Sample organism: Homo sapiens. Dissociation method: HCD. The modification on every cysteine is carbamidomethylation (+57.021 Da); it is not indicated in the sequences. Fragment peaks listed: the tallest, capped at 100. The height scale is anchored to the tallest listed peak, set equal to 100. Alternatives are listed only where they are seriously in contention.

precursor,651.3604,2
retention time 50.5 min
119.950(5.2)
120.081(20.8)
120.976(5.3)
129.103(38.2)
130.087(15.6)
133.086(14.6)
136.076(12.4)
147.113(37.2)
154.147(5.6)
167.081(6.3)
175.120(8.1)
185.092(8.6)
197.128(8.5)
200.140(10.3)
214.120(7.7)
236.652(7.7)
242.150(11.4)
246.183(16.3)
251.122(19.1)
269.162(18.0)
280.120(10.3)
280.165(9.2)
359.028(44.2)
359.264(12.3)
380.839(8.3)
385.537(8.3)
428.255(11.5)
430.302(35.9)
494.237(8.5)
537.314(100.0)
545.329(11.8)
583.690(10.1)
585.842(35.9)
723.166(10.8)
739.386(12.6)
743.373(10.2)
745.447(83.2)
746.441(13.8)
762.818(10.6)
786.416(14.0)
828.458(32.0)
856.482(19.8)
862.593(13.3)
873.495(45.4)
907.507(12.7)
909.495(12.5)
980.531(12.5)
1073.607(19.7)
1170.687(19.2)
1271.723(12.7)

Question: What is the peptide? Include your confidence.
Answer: MPSIQSLDALVK
P(correct): 99%

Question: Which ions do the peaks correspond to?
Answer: 147.113 y1 | 246.183 y2 | 359.264 y3 | 430.302 y4 | 545.329 y5 | 745.447 y7 | 873.495 y8 | 1073.607 y10 | 537.314 y10^2 | 1170.687 y11 | 585.842 y11^2 | 129.103 y1-18 | 130.087 y1-17 | 856.482 y8-17 | 428.255 y8-18^2 | 739.386 b7-18 | 167.081 int PS-18 | 185.092 int PS | 242.150 int IQ

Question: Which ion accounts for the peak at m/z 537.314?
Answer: m/z 537.314 represents y10^2, namely the last 10 residues (SIQSLDALVK), charge 2+.

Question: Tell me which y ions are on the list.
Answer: y1, y2, y3, y4, y5, y7, y8, y10 and y11.

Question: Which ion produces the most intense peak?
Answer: mz=537.314; ion=y10^2; description=the last 10 residues (SIQSLDALVK), charge 2+